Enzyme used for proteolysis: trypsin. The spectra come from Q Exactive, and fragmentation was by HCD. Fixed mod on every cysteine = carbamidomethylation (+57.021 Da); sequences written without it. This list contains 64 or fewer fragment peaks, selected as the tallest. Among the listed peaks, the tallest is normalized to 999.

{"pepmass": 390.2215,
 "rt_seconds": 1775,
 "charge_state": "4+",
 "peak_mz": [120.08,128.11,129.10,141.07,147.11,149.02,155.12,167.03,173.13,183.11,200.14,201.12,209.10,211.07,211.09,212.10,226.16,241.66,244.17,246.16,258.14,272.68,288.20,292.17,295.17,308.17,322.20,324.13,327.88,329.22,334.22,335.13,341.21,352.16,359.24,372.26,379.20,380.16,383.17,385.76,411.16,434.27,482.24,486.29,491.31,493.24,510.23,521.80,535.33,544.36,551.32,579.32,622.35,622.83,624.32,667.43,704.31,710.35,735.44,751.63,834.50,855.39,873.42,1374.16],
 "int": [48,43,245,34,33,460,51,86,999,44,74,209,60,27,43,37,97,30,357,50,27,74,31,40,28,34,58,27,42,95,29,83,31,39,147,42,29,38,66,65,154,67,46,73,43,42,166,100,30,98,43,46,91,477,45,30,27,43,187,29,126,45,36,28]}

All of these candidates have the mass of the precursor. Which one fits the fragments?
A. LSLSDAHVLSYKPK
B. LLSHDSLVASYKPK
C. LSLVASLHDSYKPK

A = LSLSDAHVLSYKPK. The b and y ion matches total 12 for A, 6 for B and 7 for C.

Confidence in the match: almost certain
Interpreted peaks: 129.10 = y1-H2O, 147.11 = y1, 173.13 = a2, 183.11 = b2-H2O, 201.12 = b2, 209.10 = internal-AH, 226.16 = y2-H2O, 244.17 = y2, 292.17 = internal-YK, 308.17 = internal-AHV, 324.13 = internal-DAH, 372.26 = y3, 411.16 = internal-SDAH, 486.29 = y8++, 521.80 = y9++, 535.33 = y4, 579.32 = y10++, 622.35 = y5, 622.83 = y11++, 735.44 = y6, 834.50 = y7